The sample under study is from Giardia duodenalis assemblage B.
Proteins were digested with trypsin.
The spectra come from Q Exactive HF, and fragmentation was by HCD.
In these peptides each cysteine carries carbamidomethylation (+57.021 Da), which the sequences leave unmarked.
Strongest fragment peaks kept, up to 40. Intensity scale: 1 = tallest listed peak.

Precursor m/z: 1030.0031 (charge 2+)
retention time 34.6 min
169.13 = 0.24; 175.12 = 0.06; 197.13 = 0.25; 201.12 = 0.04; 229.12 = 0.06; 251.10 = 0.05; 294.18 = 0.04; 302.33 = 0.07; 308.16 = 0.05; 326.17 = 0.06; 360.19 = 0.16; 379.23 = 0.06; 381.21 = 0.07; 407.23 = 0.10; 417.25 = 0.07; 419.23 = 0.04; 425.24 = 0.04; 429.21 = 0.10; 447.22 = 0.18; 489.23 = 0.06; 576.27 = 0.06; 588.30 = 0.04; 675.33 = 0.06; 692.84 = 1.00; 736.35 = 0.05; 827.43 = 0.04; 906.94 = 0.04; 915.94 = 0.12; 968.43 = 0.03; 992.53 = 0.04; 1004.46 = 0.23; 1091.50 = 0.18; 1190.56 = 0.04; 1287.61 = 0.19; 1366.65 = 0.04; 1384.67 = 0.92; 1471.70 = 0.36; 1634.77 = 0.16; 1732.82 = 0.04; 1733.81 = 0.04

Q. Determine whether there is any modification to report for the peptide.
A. Modifications to report: none.

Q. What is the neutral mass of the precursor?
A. Multiplying (m/z − 1.00728) by 2 gives a neutral mass of 2057.992 Da.

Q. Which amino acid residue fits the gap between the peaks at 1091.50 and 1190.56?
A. They sit 99.06 apart, and that matches valine (V) (residue mass 99.07).

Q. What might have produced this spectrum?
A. EVPVYSPPVSPSSGGSDLER
Match confidence: high, 99%

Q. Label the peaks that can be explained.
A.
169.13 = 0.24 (internal VP-CO); 175.12 = 0.06 (y1); 197.13 = 0.25 (internal VP); 201.12 = 0.04 (a2); 229.12 = 0.06 (b2); 251.10 = 0.05 (internal YS); 294.18 = 0.04 (internal PPV); 302.33 = 0.07 (unassigned); 308.16 = 0.05 (b3-H2O); 326.17 = 0.06 (b3); 360.19 = 0.16 (internal PVY); 379.23 = 0.06 (unassigned); 381.21 = 0.07 (internal SPPV); 407.23 = 0.10 (b4-H2O); 417.25 = 0.07 (y3); 419.23 = 0.04 (unassigned); 425.24 = 0.04 (b4); 429.21 = 0.10 (unassigned); 447.22 = 0.18 (internal PVYS); 489.23 = 0.06 (unassigned); 576.27 = 0.06 (unassigned); 588.30 = 0.04 (b5); 675.33 = 0.06 (b6); 692.84 = 1.00 (y14++); 736.35 = 0.05 (y15++); 827.43 = 0.04 (unassigned); 906.94 = 0.04 (y18-H2O++); 915.94 = 0.12 (y18++); 968.43 = 0.03 (unassigned); 992.53 = 0.04 (unassigned); 1004.46 = 0.23 (y10); 1091.50 = 0.18 (y11); 1190.56 = 0.04 (y12); 1287.61 = 0.19 (y13); 1366.65 = 0.04 (y14-H2O); 1384.67 = 0.92 (y14); 1471.70 = 0.36 (y15); 1634.77 = 0.16 (y16); 1732.82 = 0.04 (unassigned); 1733.81 = 0.04 (unassigned)